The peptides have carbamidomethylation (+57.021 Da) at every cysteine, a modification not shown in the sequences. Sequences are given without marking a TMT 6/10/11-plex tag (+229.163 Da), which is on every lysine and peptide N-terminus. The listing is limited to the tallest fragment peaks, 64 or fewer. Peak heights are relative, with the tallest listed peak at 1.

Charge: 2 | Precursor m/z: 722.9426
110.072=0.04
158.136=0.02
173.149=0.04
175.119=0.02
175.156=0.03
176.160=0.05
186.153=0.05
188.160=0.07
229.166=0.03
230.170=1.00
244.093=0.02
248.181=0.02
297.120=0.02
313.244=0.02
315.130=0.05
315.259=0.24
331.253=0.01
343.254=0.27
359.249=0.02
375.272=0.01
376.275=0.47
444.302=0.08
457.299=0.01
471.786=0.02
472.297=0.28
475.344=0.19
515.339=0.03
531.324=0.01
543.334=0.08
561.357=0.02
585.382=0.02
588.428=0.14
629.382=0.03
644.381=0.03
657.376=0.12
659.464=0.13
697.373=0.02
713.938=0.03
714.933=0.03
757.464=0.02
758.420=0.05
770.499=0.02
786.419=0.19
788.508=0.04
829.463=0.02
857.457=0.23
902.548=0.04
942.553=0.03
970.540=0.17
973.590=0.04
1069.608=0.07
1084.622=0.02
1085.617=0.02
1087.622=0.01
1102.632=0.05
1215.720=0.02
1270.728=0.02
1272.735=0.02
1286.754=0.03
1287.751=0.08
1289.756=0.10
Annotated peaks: 376.275 y1+ +K | 475.344 y2+ +V | 588.428 y3+ +L | 659.464 y4+ +A | 788.508 y5+ +E | 902.548 y6+ +N | 973.590 y7+ +A | 1102.632 y8+ +E | 343.254 b1+ +I | 472.297 b2+ +E | 543.334 b3+ +A | 657.376 b4+ +N | 786.419 b5+ +E | 857.457 b6+ +A | 970.540 b7+ +L | 1069.608 b8+ +V | 359.249 y1-NH3+ | 770.499 y5-H2O+ | 1084.622 y8-H2O+ | 315.259 a1+ | 444.302 a2+ | 515.339 a3+ | 629.382 a4+ | 758.420 a5+ | 829.463 a6+ | 713.938 prec-H2O++ | 244.093 int NE | 297.120 int EAN-H2O | 315.130 int EAN | 230.170 cleaved tag | 1085.617 y8-H2O+ isotope
ID: IEANEALVK
Reliability: 99%
Competing matches: none
Modified residues: only the fixed ones; Formula: C59[13C]8H115N13[15N]2O19; Share of listed intensity explained: 82%; Backbone bonds with an ion: 8 of 8; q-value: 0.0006; Order not shown by the fragments: none

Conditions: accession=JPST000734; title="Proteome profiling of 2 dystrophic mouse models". The material is from Mus musculus. Sample conditions: strain: C57BL/6 background; material: tibialis anterior muscle; health: mixed: healthy and Duchenne muscular dystrophy models; multiplexed genotypes: wild type, mdx, mdx52 (3 mice each); fraction: IEF fraction 53. Cleavage enzyme: trypsin. MS instrument: Q Exactive | fragmentation: HCD.